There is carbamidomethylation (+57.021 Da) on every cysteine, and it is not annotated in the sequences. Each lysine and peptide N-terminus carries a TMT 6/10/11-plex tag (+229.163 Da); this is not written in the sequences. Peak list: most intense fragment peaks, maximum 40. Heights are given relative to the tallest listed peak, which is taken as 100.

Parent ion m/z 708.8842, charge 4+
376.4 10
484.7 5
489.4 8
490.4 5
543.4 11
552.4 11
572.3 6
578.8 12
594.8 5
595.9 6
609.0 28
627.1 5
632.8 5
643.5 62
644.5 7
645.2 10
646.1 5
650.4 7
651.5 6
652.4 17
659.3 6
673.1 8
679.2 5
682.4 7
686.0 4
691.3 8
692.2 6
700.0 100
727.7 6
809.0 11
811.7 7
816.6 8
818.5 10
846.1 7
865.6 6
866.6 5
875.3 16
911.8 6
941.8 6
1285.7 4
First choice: NVEPFTSVLSLPYPFASEINK, carrying a sodium ion in place of a proton (+21.982 Da) at an undetermined site - tentative
Measured neutral mass: 2831.508 Da
Fragment assignments:
376.4 10 "y1"
484.7 5 "none"
489.4 8 "none"
490.4 5 "none"
543.4 11 "none"
552.4 11 "b8++"
572.3 6 "b3"
578.8 12 "y8++"
594.8 5 "none"
595.9 6 "none"
609.0 28 "b9++"
627.1 5 "none"
632.8 5 "none"
643.5 62 "b10-H2O++"
644.5 7 "none"
645.2 10 "none"
646.1 5 "none"
650.4 7 "none"
651.5 6 "none"
652.4 17 "b10++ or b4-NH3"
659.3 6 "none"
673.1 8 "none"
679.2 5 "none"
682.4 7 "none"
686.0 4 "none"
691.3 8 "none"
692.2 6 "none"
700.0 100 "b11-H2O++ or y10-H2O++"
727.7 6 "none"
809.0 11 "y12++"
811.7 7 "none"
816.6 8 "b5"
818.5 10 "none"
846.1 7 "none"
865.6 6 "y13++"
866.6 5 "none"
875.3 16 "none"
911.8 6 "none"
941.8 6 "none"
1285.7 4 "b10-H2O"

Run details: Sample: Homo sapiens. Conditions of this sample: fraction: 5. Digest: trypsin. The measurements used Orbitrap Fusion Lumos as the mass spectrometer and CID for fragmentation. Fragment m/z values are accurate only to about 0.5.